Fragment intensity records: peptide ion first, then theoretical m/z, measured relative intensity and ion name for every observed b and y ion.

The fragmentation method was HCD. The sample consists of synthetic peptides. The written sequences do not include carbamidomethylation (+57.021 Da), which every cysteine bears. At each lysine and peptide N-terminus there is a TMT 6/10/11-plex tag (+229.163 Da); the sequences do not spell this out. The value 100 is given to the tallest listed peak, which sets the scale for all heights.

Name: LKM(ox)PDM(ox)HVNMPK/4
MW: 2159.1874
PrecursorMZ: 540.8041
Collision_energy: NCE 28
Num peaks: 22
237.168 11 y2^2+
302.688 1 y3^2+
343.254 1 b1
350.760 2 b2^2+
376.276 8 y1
409.244 1 y5^2+
424.277 2 b3^2+
448.579 16 b7^3+
473.328 100 y2
477.773 2 y6^2+
481.602 12 b8^3+
519.616 36 b9^3+
530.317 48 b5^2+
551.291 23 y7^2+
563.296 40 b10^3+
603.835 6 b6^2+
604.369 6 y3
672.364 12 b7^2+
718.412 17 y4
778.920 1 b9^2+
817.480 2 y5
844.440 2 b10^2+

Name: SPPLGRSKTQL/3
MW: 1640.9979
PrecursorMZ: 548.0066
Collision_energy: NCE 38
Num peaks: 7
317.202 78 b1
414.255 11 b2
419.261 11 b6^2+
614.882 11 y9^2+
624.392 22 b4
663.409 100 y10^2+
805.498 11 y5

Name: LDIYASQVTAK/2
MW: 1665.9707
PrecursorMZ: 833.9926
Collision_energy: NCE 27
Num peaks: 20
343.254 31 b1
376.276 41 y1
447.313 26 y2
458.281 100 b2
548.361 48 y3
571.365 43 b3
647.429 20 y4
734.429 38 b4
775.488 14 y5
805.466 35 b5
862.520 33 y6
892.498 10 b6
933.557 32 y7
1020.556 15 b7
1096.620 23 y8
1119.625 15 b8
1209.704 21 y9
1220.672 8 b9
1291.710 5 b10
1324.731 12 y10